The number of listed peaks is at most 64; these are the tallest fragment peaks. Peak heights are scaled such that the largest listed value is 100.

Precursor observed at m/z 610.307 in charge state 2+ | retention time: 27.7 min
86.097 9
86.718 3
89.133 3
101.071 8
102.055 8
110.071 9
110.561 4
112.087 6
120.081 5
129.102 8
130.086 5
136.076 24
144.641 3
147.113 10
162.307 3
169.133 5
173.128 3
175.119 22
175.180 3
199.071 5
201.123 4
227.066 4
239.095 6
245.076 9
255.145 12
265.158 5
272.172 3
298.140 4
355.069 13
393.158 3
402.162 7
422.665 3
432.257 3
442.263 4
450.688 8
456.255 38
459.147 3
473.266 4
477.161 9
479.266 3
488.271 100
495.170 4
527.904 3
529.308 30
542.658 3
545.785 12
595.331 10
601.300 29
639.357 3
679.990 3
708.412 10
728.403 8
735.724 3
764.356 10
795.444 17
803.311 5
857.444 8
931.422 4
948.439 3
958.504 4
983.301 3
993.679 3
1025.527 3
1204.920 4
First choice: EDYSLRPSPR
Match confidence: 99%
Modifications: none; Molecular formula: C52H82N16O18; Calculated mass: 1218.5993 Da; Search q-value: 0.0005
Peak labels: 86.097 immonium L/I, 102.055 a1, 112.087 immonium R-NH3, 136.076 immonium Y, 173.128 internal SL-CO, 175.119 y1, 201.123 internal SL, 227.066 b2-H2O, 245.076 b2, 255.145 y2-NH3, 272.172 y2, 456.255 y4, 477.161 b4-H2O, 479.266 y8-H2O^2, 488.271 y8^2, 495.170 b4, 545.785 y9^2, 595.331 y5-NH3, 601.300 prec-H2O^2, 708.412 y6-NH3, 764.356 b6, 795.444 y7-NH3, 931.422 b8-NH3, 948.439 b8, 958.504 y8-NH3

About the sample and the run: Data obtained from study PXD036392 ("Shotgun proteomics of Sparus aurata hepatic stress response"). Species of origin: Sparus aurata. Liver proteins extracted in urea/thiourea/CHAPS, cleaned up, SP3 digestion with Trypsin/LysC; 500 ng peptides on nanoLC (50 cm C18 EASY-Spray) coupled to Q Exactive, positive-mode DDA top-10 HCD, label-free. Sample conditions: material: liver; trial: net handling; time: 45 days. Cleaved with trypsin. MS instrument: Q Exactive.